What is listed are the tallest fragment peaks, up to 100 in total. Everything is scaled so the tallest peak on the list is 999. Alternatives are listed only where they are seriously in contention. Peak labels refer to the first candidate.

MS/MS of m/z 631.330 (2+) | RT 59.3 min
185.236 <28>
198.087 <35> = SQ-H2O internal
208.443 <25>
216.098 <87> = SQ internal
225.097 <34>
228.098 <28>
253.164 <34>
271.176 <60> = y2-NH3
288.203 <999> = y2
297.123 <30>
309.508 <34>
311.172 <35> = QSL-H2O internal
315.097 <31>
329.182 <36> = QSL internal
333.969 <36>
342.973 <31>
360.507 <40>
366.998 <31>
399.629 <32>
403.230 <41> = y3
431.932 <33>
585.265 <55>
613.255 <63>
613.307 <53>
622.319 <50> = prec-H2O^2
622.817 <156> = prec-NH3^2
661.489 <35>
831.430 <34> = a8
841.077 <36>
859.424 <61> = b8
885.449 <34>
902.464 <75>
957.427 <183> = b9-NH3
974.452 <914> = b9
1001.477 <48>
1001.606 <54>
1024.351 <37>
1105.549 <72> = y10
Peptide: RTGSQSLEDLR
Probability correct: 0.90
Elemental formula: C50H88N18O20 | Intensity explained: 75% | Backbone bonds with an ion: 3 of 10 | Protein: Phosphoenolpyruvate carboxylase (ppc, Q8KBZ2) | Precursor neutral mass: 1260.645 Da

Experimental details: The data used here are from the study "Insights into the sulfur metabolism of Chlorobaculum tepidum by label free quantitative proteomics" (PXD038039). The analysed material came from Chlorobaculum tepidum TLS. Experimental condition: material: whole cell lysate; time: 40 hours post incubation. The protein sample was treated with trypsin for digestion. Fragmentation was done with HCD.